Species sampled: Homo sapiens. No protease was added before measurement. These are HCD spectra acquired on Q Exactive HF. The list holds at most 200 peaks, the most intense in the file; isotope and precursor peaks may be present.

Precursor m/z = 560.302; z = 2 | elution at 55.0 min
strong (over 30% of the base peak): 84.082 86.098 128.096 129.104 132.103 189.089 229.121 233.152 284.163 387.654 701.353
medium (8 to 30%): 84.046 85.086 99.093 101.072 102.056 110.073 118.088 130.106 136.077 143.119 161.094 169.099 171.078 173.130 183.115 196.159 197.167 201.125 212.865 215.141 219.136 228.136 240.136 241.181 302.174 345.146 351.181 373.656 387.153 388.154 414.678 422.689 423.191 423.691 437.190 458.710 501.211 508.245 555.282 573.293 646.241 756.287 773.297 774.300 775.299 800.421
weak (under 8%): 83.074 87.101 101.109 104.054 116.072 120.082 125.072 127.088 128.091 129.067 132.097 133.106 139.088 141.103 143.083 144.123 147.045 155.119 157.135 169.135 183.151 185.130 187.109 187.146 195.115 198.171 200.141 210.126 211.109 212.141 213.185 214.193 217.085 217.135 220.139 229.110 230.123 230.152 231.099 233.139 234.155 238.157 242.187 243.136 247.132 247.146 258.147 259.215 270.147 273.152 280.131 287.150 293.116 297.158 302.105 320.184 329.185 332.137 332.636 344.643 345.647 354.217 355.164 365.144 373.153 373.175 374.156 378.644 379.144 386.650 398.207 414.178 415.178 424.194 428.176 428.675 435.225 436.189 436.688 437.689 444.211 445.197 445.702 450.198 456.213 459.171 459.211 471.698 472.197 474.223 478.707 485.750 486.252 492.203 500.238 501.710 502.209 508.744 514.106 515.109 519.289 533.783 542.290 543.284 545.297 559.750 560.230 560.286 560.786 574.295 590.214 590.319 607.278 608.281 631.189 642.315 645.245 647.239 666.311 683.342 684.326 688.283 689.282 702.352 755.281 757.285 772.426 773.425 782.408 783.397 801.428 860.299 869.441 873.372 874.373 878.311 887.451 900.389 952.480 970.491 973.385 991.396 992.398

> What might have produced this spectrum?
KEDTVQVSTL
Est. probability: 0.99

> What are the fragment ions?
132.103 is y1, 233.152 is y2, 320.184 is y3, 258.147 is b2, 373.175 is b3, 474.223 is b4, 573.293 is b5, 287.150 is b5²⁺, 701.353 is b6, 351.181 is b6²⁺, 800.421 is b7, 887.451 is b8, 215.141 is y2-H2O, 302.174 is y3-H2O, 240.136 is b2-H2O, 355.164 is b3-H2O, 456.213 is b4-H2O, 555.282 is b5-H2O, 683.342 is b6-H2O, 684.326 is b6-NH3, 782.408 is b7-H2O, 783.397 is b7-NH3, 869.441 is b8-H2O, 435.225 is b8-H2O²⁺, 970.491 is b9-H2O, 485.750 is b9-H2O²⁺, 101.109 is a1, 230.152 is a2, 545.297 is a5, 772.426 is a7, 329.185 is int TVQ, 444.211 is int DTVQ, 445.197 is int EDTV, 84.046 is imm E-H2O, 84.082 is imm K-NH3, 86.098 is imm L/I, 101.072 is imm Q, 102.056 is imm E, 85.086 is imm K-NH3+i, 87.101 is imm L/I+i, 133.106 is y1+i, 234.155 is y2+i, 486.252 is b9-H2O²⁺+i, 574.295 is b5+i, 702.352 is b6+i, 773.425 is a7+i, 801.428 is b7+i

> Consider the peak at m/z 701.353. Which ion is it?
Ion b6 is the peak at m/z 701.353: the first 6 residues (KEDTVQ), charge 1+.

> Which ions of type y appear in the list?
y1, y2 and y3.

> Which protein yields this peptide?
Peptidyl-prolyl cis-trans isomerase FKBP10 (FKBP10, Q96AY3), residues 152 to 161.

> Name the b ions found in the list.
b2, b3, b4, b5, b6, b7 and b8.